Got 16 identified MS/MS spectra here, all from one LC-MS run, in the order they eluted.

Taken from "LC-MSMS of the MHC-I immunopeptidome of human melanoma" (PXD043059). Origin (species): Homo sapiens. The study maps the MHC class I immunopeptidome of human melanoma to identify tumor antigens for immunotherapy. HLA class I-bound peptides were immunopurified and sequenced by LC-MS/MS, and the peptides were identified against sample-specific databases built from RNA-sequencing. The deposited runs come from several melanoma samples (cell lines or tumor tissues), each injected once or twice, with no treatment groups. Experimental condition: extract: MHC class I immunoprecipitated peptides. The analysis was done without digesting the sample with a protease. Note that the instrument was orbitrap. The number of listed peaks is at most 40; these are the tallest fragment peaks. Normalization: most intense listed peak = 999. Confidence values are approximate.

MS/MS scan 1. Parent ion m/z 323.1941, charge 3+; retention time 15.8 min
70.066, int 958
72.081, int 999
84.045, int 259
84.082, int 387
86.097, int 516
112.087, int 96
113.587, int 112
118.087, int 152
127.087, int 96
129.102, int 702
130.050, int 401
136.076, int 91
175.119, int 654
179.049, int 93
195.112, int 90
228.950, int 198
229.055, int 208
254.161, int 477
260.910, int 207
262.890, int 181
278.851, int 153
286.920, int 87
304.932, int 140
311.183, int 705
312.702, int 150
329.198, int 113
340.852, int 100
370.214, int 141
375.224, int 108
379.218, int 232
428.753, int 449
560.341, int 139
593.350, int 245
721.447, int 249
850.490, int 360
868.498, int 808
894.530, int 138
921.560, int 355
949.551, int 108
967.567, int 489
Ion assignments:
y1 118.09
y3 375.22
y5 560.34
y6++ 329.20
b2 254.16
b3 311.18
b6 593.35
b7 721.45
b8 850.49
prec 967.57
P immonium 70.07
V immonium 72.08
E-H2O immonium 84.05
K-NH3 immonium 84.08
R-NH3 immonium 112.09
Leading candidate: RPGPGKKEV - 99%

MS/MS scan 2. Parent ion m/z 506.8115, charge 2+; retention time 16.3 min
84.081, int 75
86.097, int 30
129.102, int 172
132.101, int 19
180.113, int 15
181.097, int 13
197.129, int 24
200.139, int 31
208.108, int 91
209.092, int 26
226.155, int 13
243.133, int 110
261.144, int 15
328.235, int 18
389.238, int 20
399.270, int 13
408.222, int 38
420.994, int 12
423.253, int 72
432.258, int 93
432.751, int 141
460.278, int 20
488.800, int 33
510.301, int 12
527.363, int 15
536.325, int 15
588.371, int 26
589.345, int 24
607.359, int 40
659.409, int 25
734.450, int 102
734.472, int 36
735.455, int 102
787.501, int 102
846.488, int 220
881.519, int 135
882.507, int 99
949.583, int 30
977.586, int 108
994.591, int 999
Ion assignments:
y1 132.10
y2 261.14
y3 389.24
y4 460.28
y5 588.37
y6 659.41
y7 787.50
b8 881.52
y2-H2O 243.13
b2-H2O 208.11
b2-NH3 209.09
b4-NH3 408.22
b5-NH3 536.33
b6-NH3 607.36
b7-H2O 734.47
b7-NH3 735.46
b8-H2O++ 432.26
b8-NH3++ 432.75
KAK internal 328.24
KAKA internal 399.27
K-NH3 immonium 84.08
L/I immonium 86.10
Leading candidate: QPKAKAKEL - 99%

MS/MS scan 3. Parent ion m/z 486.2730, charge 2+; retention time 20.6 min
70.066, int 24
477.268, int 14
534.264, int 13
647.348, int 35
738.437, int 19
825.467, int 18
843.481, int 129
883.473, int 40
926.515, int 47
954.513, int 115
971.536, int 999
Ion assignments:
y5 534.26
y6 647.35
b7 738.44
b8 825.47
y8-NH3 883.47
prec-H2O++ 477.27
prec 971.54
P immonium 70.07
Leading candidate: APRLGSRSQ - 90%

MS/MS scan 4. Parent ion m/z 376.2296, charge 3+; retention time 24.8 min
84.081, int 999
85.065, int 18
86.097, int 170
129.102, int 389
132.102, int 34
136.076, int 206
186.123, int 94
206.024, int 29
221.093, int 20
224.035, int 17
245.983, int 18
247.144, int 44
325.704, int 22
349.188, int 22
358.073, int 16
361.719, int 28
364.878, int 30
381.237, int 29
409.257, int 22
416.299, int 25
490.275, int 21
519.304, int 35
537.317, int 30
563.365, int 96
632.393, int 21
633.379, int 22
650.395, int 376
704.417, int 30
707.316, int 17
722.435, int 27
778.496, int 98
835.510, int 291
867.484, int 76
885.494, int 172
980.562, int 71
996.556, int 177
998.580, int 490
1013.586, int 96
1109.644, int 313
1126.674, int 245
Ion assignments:
y1 132.10
y3 416.30
y4 563.37
y5 650.40
y5++ 325.70
y6 778.50
y7 835.51
y8 998.58
b3 349.19
b7 867.48
y5-H2O 632.39
y5-NH3 633.38
y6-NH3++ 381.24
y7-H2O++ 409.26
y8-H2O 980.56
prec 1126.67
GK internal 186.12
YG internal 221.09
KSFR internal 519.30
K-NH3 immonium 84.08
L/I immonium 86.10
Y immonium 136.08
Leading candidate: KYGKSFRKL - 99%

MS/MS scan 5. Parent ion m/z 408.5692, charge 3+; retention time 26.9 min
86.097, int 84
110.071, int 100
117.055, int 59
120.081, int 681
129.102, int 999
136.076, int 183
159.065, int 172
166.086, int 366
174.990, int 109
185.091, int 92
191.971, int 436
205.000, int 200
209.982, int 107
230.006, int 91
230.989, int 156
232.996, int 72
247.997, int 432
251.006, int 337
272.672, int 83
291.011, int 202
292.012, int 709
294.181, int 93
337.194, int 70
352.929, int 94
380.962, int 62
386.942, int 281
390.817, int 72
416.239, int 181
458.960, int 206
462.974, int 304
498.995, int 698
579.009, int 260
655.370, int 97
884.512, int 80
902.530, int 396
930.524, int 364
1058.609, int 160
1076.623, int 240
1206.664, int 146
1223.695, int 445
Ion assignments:
y1 166.09
y2 294.18
b3 416.24
b4++ 272.67
b5++ 337.19
b8 930.52
b9 1058.61
b5-H2O 655.37
prec 1223.70
F immonium 120.08
Leading candidate: RMKKEASVKF - 99%

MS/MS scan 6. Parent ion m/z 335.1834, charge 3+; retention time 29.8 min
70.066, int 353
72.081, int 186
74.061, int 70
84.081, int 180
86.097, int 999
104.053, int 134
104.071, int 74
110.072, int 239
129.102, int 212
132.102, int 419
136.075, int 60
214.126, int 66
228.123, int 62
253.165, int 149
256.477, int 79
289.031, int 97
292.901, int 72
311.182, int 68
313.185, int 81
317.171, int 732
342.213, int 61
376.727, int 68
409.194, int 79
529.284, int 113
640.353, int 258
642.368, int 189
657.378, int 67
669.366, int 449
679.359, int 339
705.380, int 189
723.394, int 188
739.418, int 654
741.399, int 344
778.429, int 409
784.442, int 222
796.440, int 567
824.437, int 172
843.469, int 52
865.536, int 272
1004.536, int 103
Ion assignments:
y1 132.10
b3 311.18
b5++ 228.12
b7 640.35
b8 741.40
b8-H2O 723.39
P immonium 70.07
T immonium 74.06
K-NH3 immonium 84.08
L/I immonium 86.10
M immonium 104.05
Leading candidate: GPRGSGKTML - 99%

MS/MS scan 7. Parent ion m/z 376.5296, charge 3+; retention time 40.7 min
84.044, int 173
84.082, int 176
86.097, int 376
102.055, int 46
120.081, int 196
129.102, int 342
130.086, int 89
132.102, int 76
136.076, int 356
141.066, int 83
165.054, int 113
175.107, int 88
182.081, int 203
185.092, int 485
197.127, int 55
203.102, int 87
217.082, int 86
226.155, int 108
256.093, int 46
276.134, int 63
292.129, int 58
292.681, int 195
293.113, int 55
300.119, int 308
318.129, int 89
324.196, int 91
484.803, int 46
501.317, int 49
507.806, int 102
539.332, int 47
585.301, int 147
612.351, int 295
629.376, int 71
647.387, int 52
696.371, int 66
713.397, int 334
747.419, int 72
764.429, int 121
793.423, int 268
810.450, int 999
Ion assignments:
y1 182.08
y4 585.30
y5 713.40
y6 810.45
b2 203.10
b3 318.13
y2-H2O 292.13
y2-NH3 293.11
y5-NH3 696.37
y6-NH3 793.42
b2-H2O 185.09
b3-H2O 300.12
a2 175.11
TD internal 217.08
PK internal 226.16
FQ internal 276.13
PKKF internal 501.32
PKKFQ internal 629.38
Q-NH3 immonium 84.04
K-NH3 immonium 84.08
F immonium 120.08
Y immonium 136.08
Leading candidate: TTDPKKFQY - 99%

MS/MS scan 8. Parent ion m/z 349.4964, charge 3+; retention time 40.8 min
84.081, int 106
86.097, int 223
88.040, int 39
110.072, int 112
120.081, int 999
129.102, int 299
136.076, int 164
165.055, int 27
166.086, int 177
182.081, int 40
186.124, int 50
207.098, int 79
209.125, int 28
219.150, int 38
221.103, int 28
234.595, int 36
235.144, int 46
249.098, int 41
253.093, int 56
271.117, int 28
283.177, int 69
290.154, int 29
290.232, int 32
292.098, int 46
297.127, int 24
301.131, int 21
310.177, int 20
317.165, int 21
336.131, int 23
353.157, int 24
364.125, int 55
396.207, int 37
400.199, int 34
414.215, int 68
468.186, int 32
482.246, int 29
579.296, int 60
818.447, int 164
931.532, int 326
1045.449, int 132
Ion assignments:
y1 166.09
y2 297.13
y4 482.25
y5 579.30
y5++ 290.15
b3 353.16
b4 468.19
b4++ 234.60
b3-NH3 336.13
GK internal 186.12
HD internal 253.09
PGK internal 283.18
GKM internal 317.17
PGKM internal 414.22
K-NH3 immonium 84.08
D immonium 88.04
H immonium 110.07
F immonium 120.08
Leading candidate: SQHDPGKMF - 99%

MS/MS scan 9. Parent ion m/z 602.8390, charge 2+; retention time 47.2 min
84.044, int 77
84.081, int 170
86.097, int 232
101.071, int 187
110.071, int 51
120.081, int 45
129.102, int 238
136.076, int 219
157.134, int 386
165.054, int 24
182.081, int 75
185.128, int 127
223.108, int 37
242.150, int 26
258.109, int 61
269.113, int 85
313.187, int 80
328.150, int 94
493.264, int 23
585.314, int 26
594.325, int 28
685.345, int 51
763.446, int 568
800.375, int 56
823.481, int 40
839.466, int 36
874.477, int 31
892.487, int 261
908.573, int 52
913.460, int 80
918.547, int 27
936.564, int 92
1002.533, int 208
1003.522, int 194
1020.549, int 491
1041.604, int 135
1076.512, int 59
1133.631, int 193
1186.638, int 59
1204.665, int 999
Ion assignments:
y1 182.08
y2 269.11
y6 763.45
y7 892.49
y8 1020.55
y9 1133.63
b2 185.13
b3 313.19
b7 823.48
b8 936.56
y4-NH3 493.26
y7-H2O 874.48
y8-H2O 1002.53
y8-NH3 1003.52
b8-H2O 918.55
a2 157.13
a8 908.57
prec-NH3++ 594.33
prec 1204.67
LQ internal 242.15
QE internal 258.11
E-H2O immonium 84.04
K-NH3 immonium 84.08
L/I immonium 86.10
Q immonium 101.07
Y immonium 136.08
Leading candidate: ALQEPRKLSY - 99%

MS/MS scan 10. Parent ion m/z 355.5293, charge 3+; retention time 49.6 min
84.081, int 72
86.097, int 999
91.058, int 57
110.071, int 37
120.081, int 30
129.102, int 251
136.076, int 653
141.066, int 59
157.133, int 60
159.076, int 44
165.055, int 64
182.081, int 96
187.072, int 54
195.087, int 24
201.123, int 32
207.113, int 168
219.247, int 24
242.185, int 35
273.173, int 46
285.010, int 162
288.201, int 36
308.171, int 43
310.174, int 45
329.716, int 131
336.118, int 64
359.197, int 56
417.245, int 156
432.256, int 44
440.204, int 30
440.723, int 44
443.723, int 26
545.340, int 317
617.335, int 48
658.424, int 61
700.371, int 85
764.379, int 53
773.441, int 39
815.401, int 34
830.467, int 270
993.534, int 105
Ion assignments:
y2 288.20
y3 417.25
y4 545.34
y4++ 273.17
y5 658.42
y5++ 329.72
y6 773.44
y7 830.47
y8 993.53
a2 207.11
IK internal 242.19
YGD internal 336.12
K-NH3 immonium 84.08
L/I immonium 86.10
Y immonium 136.08
Leading candidate: AYGDIKERL - 99%

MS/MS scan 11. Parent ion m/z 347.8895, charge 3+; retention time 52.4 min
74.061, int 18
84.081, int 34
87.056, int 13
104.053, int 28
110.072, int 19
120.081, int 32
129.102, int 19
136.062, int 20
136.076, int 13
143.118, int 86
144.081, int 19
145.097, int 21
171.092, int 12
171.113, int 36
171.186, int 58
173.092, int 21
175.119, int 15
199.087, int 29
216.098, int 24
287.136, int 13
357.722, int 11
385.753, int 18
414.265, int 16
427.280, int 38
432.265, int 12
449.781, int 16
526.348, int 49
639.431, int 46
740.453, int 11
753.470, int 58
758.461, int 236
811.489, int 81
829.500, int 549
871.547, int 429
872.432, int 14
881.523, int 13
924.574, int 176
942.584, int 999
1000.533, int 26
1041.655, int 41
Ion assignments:
y6++ 385.75
y7 871.55
y8 942.58
b2 171.11
y3-NH3 427.28
y4-NH3 526.35
y5-NH3 639.43
y6-NH3 753.47
y8-H2O 924.57
a2 143.12
prec 1041.66
AT-CO internal 145.10
AT internal 173.09
TN internal 216.10
ATN internal 287.14
T immonium 74.06
N immonium 87.06
Leading candidate: VATNLVRRL - 90%

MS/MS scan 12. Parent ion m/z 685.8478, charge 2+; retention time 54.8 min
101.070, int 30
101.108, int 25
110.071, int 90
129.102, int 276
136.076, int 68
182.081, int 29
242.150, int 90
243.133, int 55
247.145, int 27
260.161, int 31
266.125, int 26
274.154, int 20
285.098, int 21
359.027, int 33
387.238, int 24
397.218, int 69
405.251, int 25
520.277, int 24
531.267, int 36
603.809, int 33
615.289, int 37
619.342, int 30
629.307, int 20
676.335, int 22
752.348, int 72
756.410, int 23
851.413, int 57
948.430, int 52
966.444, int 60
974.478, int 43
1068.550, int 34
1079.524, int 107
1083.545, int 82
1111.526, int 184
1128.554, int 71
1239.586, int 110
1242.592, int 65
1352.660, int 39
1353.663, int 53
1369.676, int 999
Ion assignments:
y2 260.16
y3 397.22
y5 615.29
y6 752.35
y7 851.41
y8 966.44
y9 1079.52
y10 1242.59
b3 405.25
b4 520.28
b5 619.34
b6 756.41
b8 974.48
b9 1111.53
b10 1239.59
y2-H2O 242.15
y2-NH3 243.13
y8-H2O 948.43
y9-H2O++ 531.27
b2-H2O 274.15
b3-H2O 387.24
a1 101.11
HQ internal 266.13
Q immonium 101.07
H immonium 110.07
Y immonium 136.08
Leading candidate: KYLDVHSMHQL - 99%

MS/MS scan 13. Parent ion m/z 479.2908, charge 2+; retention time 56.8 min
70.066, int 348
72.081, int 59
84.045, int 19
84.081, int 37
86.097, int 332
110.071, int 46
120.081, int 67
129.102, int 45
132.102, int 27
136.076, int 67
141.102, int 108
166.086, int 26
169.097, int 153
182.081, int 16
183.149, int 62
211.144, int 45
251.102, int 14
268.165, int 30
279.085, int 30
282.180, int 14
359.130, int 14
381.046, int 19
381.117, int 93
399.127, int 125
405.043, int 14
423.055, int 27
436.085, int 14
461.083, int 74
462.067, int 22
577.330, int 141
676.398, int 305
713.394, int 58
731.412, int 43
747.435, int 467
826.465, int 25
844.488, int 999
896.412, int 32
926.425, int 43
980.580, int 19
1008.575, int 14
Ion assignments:
y1 132.10
y5 577.33
y6 676.40
y7 747.44
y8 844.49
b2 211.14
b3 282.18
a2 183.15
PA-CO internal 141.10
PA internal 169.10
PAV internal 268.17
P immonium 70.07
V immonium 72.08
L/I immonium 86.10
Leading candidate: IPAVTRSTI - 99%

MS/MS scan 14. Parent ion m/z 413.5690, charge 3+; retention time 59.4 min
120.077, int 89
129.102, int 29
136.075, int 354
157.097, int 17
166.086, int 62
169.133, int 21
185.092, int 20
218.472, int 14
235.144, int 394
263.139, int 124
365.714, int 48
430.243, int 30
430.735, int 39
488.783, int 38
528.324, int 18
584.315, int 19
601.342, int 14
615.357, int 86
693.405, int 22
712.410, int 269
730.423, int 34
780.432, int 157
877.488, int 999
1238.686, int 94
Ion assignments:
y1 166.09
y6 693.41
y7 780.43
y8 877.49
y9++ 488.78
b2 263.14
y8-H2O++ 430.24
y8-NH3++ 430.74
a2 235.14
prec 1238.69
PS-CO internal 157.10
PS internal 185.09
PSVRGS internal 584.32
Y immonium 136.08
Leading candidate: VYVPSVRGSKF - 99%

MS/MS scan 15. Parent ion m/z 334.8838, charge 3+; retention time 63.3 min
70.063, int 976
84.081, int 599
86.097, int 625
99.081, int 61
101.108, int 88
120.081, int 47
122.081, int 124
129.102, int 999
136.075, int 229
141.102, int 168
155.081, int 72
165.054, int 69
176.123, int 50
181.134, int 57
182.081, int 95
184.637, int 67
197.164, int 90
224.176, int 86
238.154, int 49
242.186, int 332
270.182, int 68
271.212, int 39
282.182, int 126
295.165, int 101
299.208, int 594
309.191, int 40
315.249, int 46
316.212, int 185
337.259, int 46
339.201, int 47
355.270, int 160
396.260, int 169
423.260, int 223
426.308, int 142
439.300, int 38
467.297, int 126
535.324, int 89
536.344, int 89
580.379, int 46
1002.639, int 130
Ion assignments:
y1 182.08
y2 295.17
y3 423.26
y4 536.34
b2 242.19
b3 299.21
b4 396.26
b5 467.30
b6 580.38
b2-H2O 224.18
b3-NH3 282.18
b3-H2O++ 141.10
a1 101.11
a3 271.21
a5 439.30
prec 1002.64
GP internal 155.08
LGPA internal 339.20
LKI internal 355.27
ALKI internal 426.31
K-NH3 immonium 84.08
L/I immonium 86.10
Y immonium 136.08
Leading candidate: KLGPALKIY - 99%

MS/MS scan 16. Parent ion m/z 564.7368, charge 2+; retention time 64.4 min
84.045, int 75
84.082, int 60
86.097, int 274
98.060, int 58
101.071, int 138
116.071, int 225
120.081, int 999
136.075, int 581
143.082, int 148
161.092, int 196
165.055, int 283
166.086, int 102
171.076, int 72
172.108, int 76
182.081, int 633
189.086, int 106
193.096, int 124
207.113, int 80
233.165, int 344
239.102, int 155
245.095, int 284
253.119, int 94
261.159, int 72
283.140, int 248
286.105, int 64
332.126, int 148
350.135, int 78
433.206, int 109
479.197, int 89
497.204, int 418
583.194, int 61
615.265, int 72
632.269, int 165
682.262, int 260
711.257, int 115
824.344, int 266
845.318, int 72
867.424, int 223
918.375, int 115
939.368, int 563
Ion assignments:
y1 166.09
y2 253.12
y4 497.20
b3 350.14
b6 632.27
y4-CH4SO 433.21
y4-H2O 479.20
b3-H2O 332.13
a2 207.11
PGQ internal 283.14
Q-NH3 immonium 84.05
Q immonium 101.07
F immonium 120.08
Leading candidate: FSDPGQPM[+15.9949]SF - 90%